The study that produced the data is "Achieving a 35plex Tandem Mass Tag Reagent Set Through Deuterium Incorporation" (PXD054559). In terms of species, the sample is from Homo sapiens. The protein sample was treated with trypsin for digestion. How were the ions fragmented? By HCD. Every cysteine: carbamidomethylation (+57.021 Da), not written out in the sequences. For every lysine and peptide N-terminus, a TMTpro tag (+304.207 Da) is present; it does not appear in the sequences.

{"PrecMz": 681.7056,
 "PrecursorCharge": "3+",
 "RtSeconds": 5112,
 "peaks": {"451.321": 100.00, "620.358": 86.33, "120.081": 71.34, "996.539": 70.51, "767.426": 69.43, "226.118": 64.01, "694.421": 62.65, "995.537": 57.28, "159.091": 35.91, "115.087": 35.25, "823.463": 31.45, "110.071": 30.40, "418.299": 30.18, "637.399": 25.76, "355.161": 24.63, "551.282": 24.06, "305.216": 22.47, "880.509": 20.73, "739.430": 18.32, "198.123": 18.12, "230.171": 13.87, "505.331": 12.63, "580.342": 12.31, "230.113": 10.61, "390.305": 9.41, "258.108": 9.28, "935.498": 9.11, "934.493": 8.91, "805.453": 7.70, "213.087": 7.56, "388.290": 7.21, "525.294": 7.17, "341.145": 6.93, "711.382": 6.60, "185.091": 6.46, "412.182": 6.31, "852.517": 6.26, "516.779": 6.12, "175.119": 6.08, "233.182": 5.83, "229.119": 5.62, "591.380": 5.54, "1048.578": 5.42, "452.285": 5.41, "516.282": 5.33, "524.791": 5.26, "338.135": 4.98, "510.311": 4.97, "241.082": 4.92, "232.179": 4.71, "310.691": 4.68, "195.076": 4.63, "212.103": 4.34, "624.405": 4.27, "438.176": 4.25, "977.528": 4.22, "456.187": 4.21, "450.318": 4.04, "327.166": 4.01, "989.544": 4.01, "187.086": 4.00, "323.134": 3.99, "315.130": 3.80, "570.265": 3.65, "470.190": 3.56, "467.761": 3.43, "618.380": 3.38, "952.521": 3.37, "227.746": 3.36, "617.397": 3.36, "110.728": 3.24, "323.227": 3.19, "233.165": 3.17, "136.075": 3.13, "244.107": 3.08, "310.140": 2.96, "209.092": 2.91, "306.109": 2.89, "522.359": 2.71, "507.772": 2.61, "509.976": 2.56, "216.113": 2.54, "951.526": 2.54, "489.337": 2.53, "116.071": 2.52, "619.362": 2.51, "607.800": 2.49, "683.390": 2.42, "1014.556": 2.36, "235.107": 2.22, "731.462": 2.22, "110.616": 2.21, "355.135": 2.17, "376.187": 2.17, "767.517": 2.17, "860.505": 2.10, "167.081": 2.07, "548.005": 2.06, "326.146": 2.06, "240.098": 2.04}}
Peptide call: LSDFIDPQEGWK
Confidence in the match: near certain
Molecular formula: C82[13C]14H145N17[15N]4O27 | Precursor mass error: -1.0 ppm | Matched intensity: 76% | Cleavages seen: 11 of 11 | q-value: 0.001 | Measured neutral mass: 2042.095 Da | Order not shown by the fragments: none
Fragment ions: Imm-F (120.081) | Imm-W (159.091) | DP-CO internal (185.091) | PQ-CO internal (198.123) | DP internal (213.087) | GW-CO internal (216.113) | PQ internal (226.118) | ID internal (229.119) | QE-CO internal (230.113) | QE-H2O internal (240.098) | GW internal (244.107) | QE internal (258.108) | tag ion (305.216) | y(2)-NH3++ (310.691) | QEG internal (315.130) | DPQ internal (341.145) | PQE internal (355.161) | DFI internal (376.187) | a(1) (390.305) | PQEG internal (412.182) | b(1) (418.299) | y(1) (451.321) | DPQE internal (470.190) | b(2) (505.331) | y(6)-NH3++ (516.282) | y(6)++ (524.791) | b(3) (620.358) | y(2) (637.399) | y(3) (694.421) | a(4) (739.430) | b(4) (767.426) | y(4)-H2O (805.453) | y(4) (823.463) | a(5) (852.517) | b(5) (880.509) | y(5)-NH3 (934.493) | y(5)-NH3 isotope (935.498) | y(5) (951.526) | b(6)-H2O (977.528) | b(6) (995.537) | b(6) isotope (996.539) | y(6) (1048.578)